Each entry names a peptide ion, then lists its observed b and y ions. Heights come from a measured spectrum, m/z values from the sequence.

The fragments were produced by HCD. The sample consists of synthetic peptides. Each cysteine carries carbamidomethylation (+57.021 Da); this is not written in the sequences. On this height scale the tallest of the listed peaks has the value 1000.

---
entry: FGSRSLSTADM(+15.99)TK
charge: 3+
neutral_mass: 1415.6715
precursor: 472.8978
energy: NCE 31
x: [147.113,205.097,248.160,341.657,368.193,395.196,448.230,510.223,535.262,581.260,606.798,635.309,648.346,682.308,735.378,769.340,836.426]
RelativeIntensity: [150,70,100,20,20,150,30,280,110,360,250,1000,210,200,110,170,30]
ann: ["y1","b2","y2","y6++","b7++","y3","b4","y4","b5","y5","y11++","y12++","b6","y6","b7","y7","b8"]

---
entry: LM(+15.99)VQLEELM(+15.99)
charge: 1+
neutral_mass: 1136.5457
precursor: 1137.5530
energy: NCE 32
x: [166.053,261.127,279.137,360.195,408.180,488.254,537.222,601.338,650.307,730.380,859.423,972.507]
RelativeIntensity: [320,1000,310,500,40,630,30,270,80,140,100,10]
ann: ["y1","b2","y2","b3","y3","b4","y4","b5","y5","b6","b7","b8"]

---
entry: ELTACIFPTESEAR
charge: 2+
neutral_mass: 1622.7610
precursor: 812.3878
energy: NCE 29
x: [175.119,243.134,246.156,344.182,395.190,415.219,462.231,468.725,575.249,591.273,605.282,688.333,692.321,789.374,936.442,1049.526,1209.557,1280.594,1381.642]
RelativeIntensity: [30,110,70,90,20,40,70,20,80,20,20,40,40,1000,880,330,370,180,90]
ann: ["y1","b2","y2","b3","y7++","b4","y4","y8++","b5","y5","y10++","b6","y6","y7","y8","y9","y10","y11","y12"]

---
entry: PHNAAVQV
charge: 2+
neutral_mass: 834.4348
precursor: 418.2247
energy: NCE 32
x: [118.086,210.603,235.119,246.122,246.145,295.656,349.162,420.199,491.236,590.305,718.363]
RelativeIntensity: [190,60,330,60,60,20,170,330,1000,340,40]
ann: ["y1","b4++","b2","b5++","y2","b6++","b3","b4","b5","b6","b7"]

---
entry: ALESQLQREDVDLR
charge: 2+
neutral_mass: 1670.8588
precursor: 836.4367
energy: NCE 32
x: [175.119,185.128,288.203,314.171,502.298,529.262,617.325,679.855,746.368,926.505,1055.548,1170.575,1269.643,1384.670,1497.754]
RelativeIntensity: [100,30,1000,20,100,20,20,90,20,10,20,160,20,670,20]
ann: ["y1","b2","y2","b3","y4","b5","y5","y11++","y6","b8","b9","b10","b11","b12","b13"]

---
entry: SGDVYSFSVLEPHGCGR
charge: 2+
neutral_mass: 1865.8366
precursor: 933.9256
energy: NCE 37
x: [145.061,175.119,232.140,260.088,359.156,392.171,449.193,522.219,586.251,609.251,683.304,812.347,843.352,925.431,1024.499,1111.531,1258.600,1345.632,1508.695]
RelativeIntensity: [70,40,30,690,120,40,170,40,60,20,1000,180,10,300,140,340,210,310,130]
ann: ["b2","y1","y2","b3","b4","y3","y4","b5","y5","b6","y6","y7","b8","y8","y9","y10","y11","y12","y13"]

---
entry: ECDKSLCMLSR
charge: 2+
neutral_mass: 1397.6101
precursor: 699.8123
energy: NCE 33
x: [175.119,262.151,290.081,375.235,497.762,506.276,555.276,635.291,666.306,779.390,866.422,994.517,1109.544]
RelativeIntensity: [380,160,110,100,220,170,80,210,400,430,1000,190,330]
ann: ["y1","y2","b2","y3","y8++","y4","y9++","y10++","y5","y6","y7","y8","y9"]

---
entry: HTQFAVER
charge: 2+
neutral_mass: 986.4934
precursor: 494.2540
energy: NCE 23
x: [175.119,239.114,304.162,367.172,403.230,425.725,474.267,514.241,585.278,621.336,684.346,749.394,813.389,850.442]
RelativeIntensity: [170,820,30,60,30,80,110,60,30,290,60,1000,110,880]
ann: ["y1","b2","y2","b3","y3","y7++","y4","b4","b5","y5","b6","y6","b7","y7"]

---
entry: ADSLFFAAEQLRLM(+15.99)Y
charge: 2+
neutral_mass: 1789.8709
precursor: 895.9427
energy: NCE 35
x: [182.081,187.071,274.103,329.117,387.187,442.201,534.256,598.302,681.324,711.386,752.361,805.406,823.398,839.444,952.441,968.487,1039.524,1110.561,1257.630,1349.685,1404.698,1462.769,1517.782]
RelativeIntensity: [30,300,1000,140,260,70,80,340,60,200,40,30,20,230,10,280,510,590,580,100,250,20,10]
ann: ["y1","b2","b3","y2","b4","y3","b5","y4","b6","y5","b7","b14++","b8","y6","b9","y7","y8","y9","y10","b12","y11","b13","y12"]

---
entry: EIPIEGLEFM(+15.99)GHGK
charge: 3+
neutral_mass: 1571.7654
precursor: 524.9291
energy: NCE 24
x: [204.134,243.134,340.187,346.663,398.215,496.237,560.758,617.300,639.335,665.827,692.318,821.361,991.467,1120.509]
RelativeIntensity: [16,125,47,31,16,47,125,62,31,1000,31,16,16,31]
ann: ["y2","b2","b3","y6++","y4","y9++","y10++","y11++","b6","y12++","y6","y7","y9","y10"]

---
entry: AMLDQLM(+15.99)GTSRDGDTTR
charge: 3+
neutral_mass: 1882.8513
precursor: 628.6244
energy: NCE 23
x: [203.085,316.169,377.214,431.196,454.215,504.739,533.250,549.263,559.254,606.767,663.309,664.290,672.339,727.339,784.852,819.374,841.394,906.914,907.423]
RelativeIntensity: [270,60,20,40,40,10,130,30,20,200,220,30,20,220,780,20,1000,20,20]
ann: ["b2","b3","y3","b4","y8++","y9++","y10++","y5","b5","y11++","y12++","y6","b6","y13++","y14++","b7","y15++","y16++","y8"]

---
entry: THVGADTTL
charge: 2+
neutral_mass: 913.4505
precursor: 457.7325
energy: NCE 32
x: [132.102,233.150,239.114,291.138,338.182,341.661,395.204,407.209,466.241,581.268,682.315,783.363]
RelativeIntensity: [860,390,1000,20,690,40,170,10,320,510,280,110]
ann: ["y1","y2","b2","b6++","b3","b7++","b4","y8++","b5","b6","b7","b8"]

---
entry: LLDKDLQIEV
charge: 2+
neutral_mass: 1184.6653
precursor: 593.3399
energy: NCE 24
x: [118.086,227.175,247.129,342.202,360.213,413.737,470.279,488.271,534.800,585.324,698.408,826.467,844.477,939.551,959.504,1068.594,1072.589]
RelativeIntensity: [100,240,260,30,170,180,290,40,500,30,120,900,30,1000,350,240,50]
ann: ["y1","b2","y2","b3","y3","b7++","b8++","y4","b9++","b5","b6","b7","y7","b8","y8","b9","y9"]

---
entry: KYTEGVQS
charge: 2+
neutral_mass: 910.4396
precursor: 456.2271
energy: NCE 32
x: [106.050,234.108,292.166,393.213,522.256,579.277,678.346,806.404]
RelativeIntensity: [840,290,140,130,240,1000,840,130]
ann: ["y1","y2","b2","b3","b4","b5","b6","b7"]